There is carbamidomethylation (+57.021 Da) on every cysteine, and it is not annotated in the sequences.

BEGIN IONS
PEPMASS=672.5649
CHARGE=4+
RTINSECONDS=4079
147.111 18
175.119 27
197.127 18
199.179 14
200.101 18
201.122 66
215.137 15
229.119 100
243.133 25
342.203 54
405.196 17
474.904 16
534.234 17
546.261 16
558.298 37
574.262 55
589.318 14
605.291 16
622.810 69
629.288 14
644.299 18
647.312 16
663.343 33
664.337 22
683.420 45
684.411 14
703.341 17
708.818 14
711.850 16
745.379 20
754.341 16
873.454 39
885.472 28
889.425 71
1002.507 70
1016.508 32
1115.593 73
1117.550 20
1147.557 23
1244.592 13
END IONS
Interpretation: HSSVYPTQEELEAVQNM[Oxidation]VSHTER (low)
Precursor neutral mass: 2686.230 Da
Ion assignments: b5 (574.262), y1 (175.119), y11 2+ (644.299), y3 (405.196), b7-H2O (754.341), a5 (546.261), y12 2+ (708.818), y5 (629.288)

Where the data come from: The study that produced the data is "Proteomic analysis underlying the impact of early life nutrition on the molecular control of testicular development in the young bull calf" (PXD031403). The sample analysed here came from Bos taurus. Protein digestion was performed with trypsin. Instrument = Q Exactive; fragmentation = HCD.